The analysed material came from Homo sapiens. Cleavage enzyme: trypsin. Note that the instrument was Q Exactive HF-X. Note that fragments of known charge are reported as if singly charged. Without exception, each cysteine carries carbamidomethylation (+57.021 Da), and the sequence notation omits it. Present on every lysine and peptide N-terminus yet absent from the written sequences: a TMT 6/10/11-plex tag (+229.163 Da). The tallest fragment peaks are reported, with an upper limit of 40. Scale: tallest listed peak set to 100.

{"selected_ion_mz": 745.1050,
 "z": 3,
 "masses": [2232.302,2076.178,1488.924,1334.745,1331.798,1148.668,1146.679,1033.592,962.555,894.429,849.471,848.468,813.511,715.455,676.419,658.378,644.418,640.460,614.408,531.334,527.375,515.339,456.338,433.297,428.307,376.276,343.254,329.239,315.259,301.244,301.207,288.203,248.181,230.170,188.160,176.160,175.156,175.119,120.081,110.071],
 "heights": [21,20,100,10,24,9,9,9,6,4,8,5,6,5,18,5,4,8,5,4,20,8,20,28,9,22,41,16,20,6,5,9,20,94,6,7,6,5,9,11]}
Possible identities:
1. LTSLAAALDENKDGK (confidence 0.99)
Modifications: only the fixed ones; Monoisotopic mass: 2232.2934 Da; Precursor mass error: -0.1 ppm; Bonds covered: 7 of 14; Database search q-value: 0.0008; Protein match: Mitochondrial proton/calcium exchanger protein (LETM1, O95202); Taxon: Homo sapiens
Annotation:
mz,ion
230.170,cleaved tag
315.259,a1
343.254,b1
376.276,y1
433.297,y2
531.334,b3
644.418,b4
715.455,b5
1148.668,y6